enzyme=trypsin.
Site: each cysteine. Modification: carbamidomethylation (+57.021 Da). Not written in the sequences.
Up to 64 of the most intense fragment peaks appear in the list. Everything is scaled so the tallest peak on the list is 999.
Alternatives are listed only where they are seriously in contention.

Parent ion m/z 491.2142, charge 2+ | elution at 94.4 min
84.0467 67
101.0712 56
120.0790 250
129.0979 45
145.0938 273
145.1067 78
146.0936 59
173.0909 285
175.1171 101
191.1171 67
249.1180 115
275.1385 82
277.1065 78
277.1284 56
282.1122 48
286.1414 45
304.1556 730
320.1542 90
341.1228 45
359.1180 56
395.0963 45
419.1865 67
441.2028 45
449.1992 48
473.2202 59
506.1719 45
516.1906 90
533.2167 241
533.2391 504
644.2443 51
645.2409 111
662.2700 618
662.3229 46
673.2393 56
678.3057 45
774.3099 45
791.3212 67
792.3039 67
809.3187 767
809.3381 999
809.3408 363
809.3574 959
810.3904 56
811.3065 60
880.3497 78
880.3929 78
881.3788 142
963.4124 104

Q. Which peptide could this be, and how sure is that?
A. {"TAFENDER": "confident"}

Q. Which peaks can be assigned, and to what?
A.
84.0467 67 ?
101.0712 56 ?
120.0790 250 imm F
129.0979 45 ?
145.0938 273 a2
145.1067 78 ?
146.0936 59 ?
173.0909 285 b2
175.1171 101 y1
191.1171 67 ?
249.1180 115 ?
275.1385 82 ?
277.1065 78 ?
277.1284 56 ?
282.1122 48 ?
286.1414 45 ?
304.1556 730 y2
320.1542 90 b3
341.1228 45 ?
359.1180 56 END internal
395.0963 45 ?
419.1865 67 y3
441.2028 45 ?
449.1992 48 b4
473.2202 59 ?
506.1719 45 ?
516.1906 90 ?
533.2167 241 ?
533.2391 504 y4
644.2443 51 ?
645.2409 111 y5-NH3
662.2700 618 y5
662.3229 46 ?
673.2393 56 ?
678.3057 45 ?
774.3099 45 ?
791.3212 67 y6-H2O
792.3039 67 y6-NH3
809.3187 767 ?
809.3381 999 ?
809.3408 363 y6
809.3574 959 ?
810.3904 56 ?
811.3065 60 ?
880.3497 78 ?
880.3929 78 y7
881.3788 142 ?
963.4124 104 ?